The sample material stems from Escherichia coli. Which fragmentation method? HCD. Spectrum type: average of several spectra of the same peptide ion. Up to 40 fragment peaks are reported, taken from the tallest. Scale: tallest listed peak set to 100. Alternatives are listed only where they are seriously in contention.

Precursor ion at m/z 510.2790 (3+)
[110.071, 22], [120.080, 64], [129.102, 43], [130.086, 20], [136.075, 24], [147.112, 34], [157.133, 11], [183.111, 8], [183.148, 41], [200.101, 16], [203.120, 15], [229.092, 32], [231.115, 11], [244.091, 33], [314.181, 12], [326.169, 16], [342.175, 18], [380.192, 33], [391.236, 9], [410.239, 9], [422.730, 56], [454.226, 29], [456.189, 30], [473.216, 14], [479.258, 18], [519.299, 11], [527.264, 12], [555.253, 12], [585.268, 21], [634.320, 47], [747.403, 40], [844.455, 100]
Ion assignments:
| m/z | ion |
|---|---|
| 147.112 | y1 +K |
| 391.236 | y3 +ML |
| 519.299 | y4 +Q |
| 634.320 | y5 +D |
| 747.403 | y6 +L |
| 844.455 | y7 +P |
| 422.730 | y7²⁺ |
| 229.092 | b3 +GGN |
| 342.175 | b4 +L |
| 473.216 | b5 +M |
| 129.102 | y1-H2O |
| 130.086 | y1-NH3 |
| 456.189 | b5-NH3 |
| 555.253 | b6-NH3 |
| 314.181 | a4 |
| 203.120 | internal MV-CO |
| 231.115 | internal MV |
| 244.091 | internal DQ |
| 326.169 | internal PLD |
| 454.226 | internal PLDQ |
| 585.268 | internal PLDQM |
Candidate sequences:
* GGNLMVLPLDQMLK 99%
Modified residues: none; Elemental formula: C67H117N17O19S2; Theoretical neutral mass: 1527.8153 Da; Explained intensity: 70%; Protein: Modulator of FtsH protease HflK (hflK, P0ABC7); Position in protein: 347-360